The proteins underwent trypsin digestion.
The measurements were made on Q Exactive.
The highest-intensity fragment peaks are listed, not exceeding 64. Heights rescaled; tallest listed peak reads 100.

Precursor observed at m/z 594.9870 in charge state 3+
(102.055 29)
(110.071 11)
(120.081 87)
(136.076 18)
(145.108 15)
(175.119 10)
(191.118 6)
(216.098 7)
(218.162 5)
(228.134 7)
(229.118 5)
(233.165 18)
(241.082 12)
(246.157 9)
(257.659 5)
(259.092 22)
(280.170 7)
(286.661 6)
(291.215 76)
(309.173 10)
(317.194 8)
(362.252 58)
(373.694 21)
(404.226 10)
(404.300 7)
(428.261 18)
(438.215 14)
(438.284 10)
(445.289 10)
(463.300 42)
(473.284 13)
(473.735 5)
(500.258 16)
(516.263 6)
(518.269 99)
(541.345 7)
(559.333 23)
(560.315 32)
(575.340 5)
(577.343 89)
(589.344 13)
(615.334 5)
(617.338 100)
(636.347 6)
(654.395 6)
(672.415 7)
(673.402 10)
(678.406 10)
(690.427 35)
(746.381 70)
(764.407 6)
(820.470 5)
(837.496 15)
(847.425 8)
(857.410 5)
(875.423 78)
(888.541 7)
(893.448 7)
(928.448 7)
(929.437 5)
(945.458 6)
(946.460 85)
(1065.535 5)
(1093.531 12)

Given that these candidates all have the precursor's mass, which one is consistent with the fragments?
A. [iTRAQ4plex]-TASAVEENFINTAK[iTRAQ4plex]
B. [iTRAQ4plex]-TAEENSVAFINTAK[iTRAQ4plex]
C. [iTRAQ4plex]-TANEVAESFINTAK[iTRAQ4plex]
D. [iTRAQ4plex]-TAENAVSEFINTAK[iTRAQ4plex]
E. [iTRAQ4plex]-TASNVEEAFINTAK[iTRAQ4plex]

[iTRAQ4plex]-TASNVEEAFINTAK[iTRAQ4plex], option E. Matched b and y ions: 11 for A, 11 for B, 10 for C, 10 for D and 15 for E.

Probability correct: 99%
Marked peaks:
* 102.055 = imm(E)
* 120.081 = imm(F)
* 145.108 = whole tag
* 216.098 = internal-NT
* 218.162 = a1
* 228.134 = internal-IN
* 229.118 = internal-VE
* 241.082 = internal-EE-18
* 246.157 = b1
* 259.092 = internal-EE
* 280.170 = y4-18^2
* 291.215 = y1
* 317.194 = b2
* 362.252 = y2
* 404.226 = b3
* 445.289 = y3-18
* 463.300 = y3
* 500.258 = b4-18
* 518.269 = b4
* 559.333 = y4-18
* 560.315 = y4-17
* 577.343 = y4
* 589.344 = a5
* 617.338 = b5
* 672.415 = y5-18
* 673.402 = y5-17
* 690.427 = y5
* 746.381 = b6
* 820.470 = y6-17
* 837.496 = y6
* 847.425 = a7
* 857.410 = b7-18
* 875.423 = b7
* 928.448 = b8-18
* 929.437 = b8-17
* 946.460 = b8
* 1065.535 = a9
* 1093.531 = b9